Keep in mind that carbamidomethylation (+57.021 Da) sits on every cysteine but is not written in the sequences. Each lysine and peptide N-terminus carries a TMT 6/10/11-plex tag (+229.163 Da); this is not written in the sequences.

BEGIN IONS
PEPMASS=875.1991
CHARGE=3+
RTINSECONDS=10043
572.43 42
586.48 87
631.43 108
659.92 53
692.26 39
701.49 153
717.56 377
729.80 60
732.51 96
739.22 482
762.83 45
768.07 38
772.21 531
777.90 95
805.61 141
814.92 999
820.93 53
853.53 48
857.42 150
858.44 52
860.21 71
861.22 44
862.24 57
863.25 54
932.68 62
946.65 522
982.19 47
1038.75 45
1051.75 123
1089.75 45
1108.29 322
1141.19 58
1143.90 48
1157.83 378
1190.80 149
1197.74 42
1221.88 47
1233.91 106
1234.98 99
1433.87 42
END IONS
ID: LNKPFLFDTKPLIVQY
Match confidence: 0.99
Calculated mass: 2622.5758 Da | Precursor mass error: -0.1 ppm | Matched intensity: 80% | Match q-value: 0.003 | Specificity: one end was not made by the enzyme
Ions assigned: b15^3 = 814.92 | b14^3 = 772.21 | b10^2 = 946.65 | b13^3 = 739.22 | b14^2 = 1157.83 | b8^2 = 717.56 | b13^2 = 1108.29 | b12^3 = 701.49 | y12^2 = 857.42 | y8 = 1190.80 | b12^2 = 1051.75 | b10^3 = 631.43 | y6 = 732.51 | b6^2 = 586.48 | y15^2 = 1141.19 | b7^2 = 659.92 | a6 = 1143.90 | b15^2 = 1221.88 | y7 = 1089.75 | b8 = 1433.87 | b9^2 = 768.07

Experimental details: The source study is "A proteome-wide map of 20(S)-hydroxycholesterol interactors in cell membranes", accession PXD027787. The sample material stems from Mus musculus. Sample details: strain: NIH3T3; material: cell lysate; extract: biotinylated 20(S)-hydroxycholesterol probe pulldown; method: TMT6plex labelling, real-time search. Protein digestion was performed with trypsin. Fragmentation was carried out by CID. Fragments were measured at unit resolution, so match them within 0.5 m/z.